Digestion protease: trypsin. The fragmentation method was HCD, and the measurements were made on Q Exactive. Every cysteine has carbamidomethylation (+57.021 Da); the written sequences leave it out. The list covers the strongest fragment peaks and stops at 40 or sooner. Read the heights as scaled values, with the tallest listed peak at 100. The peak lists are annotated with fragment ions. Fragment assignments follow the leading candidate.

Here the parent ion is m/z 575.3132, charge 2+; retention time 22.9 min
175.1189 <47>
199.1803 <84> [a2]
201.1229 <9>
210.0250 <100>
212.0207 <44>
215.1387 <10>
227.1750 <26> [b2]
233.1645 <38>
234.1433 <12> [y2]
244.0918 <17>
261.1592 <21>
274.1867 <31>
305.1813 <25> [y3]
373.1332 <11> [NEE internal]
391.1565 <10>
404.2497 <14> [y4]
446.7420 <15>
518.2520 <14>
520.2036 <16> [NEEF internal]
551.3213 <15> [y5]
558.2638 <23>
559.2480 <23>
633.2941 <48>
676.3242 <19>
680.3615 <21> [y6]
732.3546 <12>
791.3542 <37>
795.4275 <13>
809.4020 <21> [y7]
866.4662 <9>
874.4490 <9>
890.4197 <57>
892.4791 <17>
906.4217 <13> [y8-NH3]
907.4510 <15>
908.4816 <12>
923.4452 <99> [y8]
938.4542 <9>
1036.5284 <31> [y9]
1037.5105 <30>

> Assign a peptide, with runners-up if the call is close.
- ILNEEFVASK, 99%

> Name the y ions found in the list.
y2, y3, y4, y5, y6, y7, y8 and y9.

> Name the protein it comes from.
2-oxoglutarate dehydrogenase, mitochondrial (LOC104213194, A0A1U7V7J1, Nicotiana sylvestris), residues 553 to 562; number of other genes with the same peptide: 4.

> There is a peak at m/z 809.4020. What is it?
The ion y7 gives the peak at m/z 809.4020; it corresponds to the last 7 residues (EEFVASK), charge 1+.

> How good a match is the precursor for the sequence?
Theoretical m/z = 575.3111, thus error = +3.6 ppm.